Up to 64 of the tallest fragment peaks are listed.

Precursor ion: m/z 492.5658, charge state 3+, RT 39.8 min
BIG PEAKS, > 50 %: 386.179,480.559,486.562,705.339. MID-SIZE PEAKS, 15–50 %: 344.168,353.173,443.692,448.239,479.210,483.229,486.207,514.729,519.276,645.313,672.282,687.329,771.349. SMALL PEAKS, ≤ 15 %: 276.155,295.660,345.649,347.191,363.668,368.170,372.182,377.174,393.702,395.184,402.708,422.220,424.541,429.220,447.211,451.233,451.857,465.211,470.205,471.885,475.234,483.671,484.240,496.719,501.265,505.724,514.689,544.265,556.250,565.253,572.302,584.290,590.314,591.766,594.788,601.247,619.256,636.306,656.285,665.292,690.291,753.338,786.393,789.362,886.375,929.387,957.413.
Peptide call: GETTTEAVD[Dehydrated]AATAEK
Certainty: 80%
Lower-ranked matches: other, 20%
Ion assignments: [(276.155, "y2"), (347.191, "y3"), (448.239, "y4"), (519.276, "y5"), (590.314, "y6"), (295.660, "y6++"), (687.329, "y7"), (344.168, "y7++"), (786.393, "y8"), (393.702, "y8++"), (429.220, "y9++"), (544.265, "y11++"), (594.788, "y12++"), (645.313, "y13++"), (619.256, "b6"), (690.291, "b7"), (789.362, "b8"), (886.375, "b9"), (957.413, "b10"), (501.265, "y5-H2O"), (572.302, "y6-H2O"), (636.306, "y13-H2O++"), (601.247, "b6-H2O"), (672.282, "b7-H2O"), (771.349, "b8-H2O"), (486.562, "precursor-H2O+++")]

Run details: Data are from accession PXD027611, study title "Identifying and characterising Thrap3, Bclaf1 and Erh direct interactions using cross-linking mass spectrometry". The sample is from Mus musculus. Recorded for this sample: strain: mouse embryonic stem cells; material: nuclear extract; treatment: DSSO cross-linking; extract: anti-ARID1A immunoprecipitation, high-pH reversed-phase fractionated. Digest: trypsin. Run on Orbitrap Fusion Lumos, fragmented with CID.